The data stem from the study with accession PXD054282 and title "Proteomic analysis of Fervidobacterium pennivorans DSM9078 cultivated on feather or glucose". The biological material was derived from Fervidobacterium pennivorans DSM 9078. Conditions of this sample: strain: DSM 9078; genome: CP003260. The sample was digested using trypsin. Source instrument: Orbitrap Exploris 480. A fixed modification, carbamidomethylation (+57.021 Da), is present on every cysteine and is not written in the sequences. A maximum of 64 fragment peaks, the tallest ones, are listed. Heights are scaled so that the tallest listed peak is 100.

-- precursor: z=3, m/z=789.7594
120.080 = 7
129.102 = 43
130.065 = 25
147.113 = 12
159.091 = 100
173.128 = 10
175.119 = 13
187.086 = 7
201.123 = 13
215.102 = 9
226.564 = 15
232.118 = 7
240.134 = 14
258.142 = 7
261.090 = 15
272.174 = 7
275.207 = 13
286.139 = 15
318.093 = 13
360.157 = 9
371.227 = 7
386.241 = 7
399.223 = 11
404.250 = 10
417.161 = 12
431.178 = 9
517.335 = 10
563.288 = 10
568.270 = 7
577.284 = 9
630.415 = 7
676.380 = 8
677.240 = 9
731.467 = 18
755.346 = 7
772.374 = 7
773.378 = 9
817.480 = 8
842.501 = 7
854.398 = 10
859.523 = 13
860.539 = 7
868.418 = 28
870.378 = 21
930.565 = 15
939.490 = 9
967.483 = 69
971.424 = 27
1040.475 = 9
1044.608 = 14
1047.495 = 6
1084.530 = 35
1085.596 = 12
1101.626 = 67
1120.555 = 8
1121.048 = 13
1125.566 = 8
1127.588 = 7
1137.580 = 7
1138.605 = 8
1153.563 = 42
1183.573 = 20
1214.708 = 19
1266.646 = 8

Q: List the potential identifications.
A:
#1 ISGLSHGTDVWLGNAQTLIEKK - 99%

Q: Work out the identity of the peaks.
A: 129.102: y1-18, 147.113: y1, 159.091: imm W, 173.128: a2, 201.123: b2, 215.102: DV internal, 240.134: b3-18, 258.142: b3, 275.207: y2, 371.227: b4, 386.241: y3-18, 404.250: y3, 517.335: y4, 577.284: b11^2, 630.415: y5, 731.467: y6, 842.501: y7-17, 859.523: y7, 868.418: b9, 930.565: y8, 939.490: a10, 967.483: b10, 1044.608: y9, 1101.626: y10, 1125.566: a11, 1127.588: y21^2, 1153.563: b11, 1214.708: y11, 1266.646: b12

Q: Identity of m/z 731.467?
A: The annotation at m/z 731.467 is y6, which stands for the last 6 residues (TLIEKK), charge 1+.

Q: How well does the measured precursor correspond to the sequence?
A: The computed m/z is 789.7604; the error is therefore -1.3 ppm.

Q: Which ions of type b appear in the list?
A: b2, b3, b4, b9, b10, b11 and b12.

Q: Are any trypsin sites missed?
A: 1 (after K21).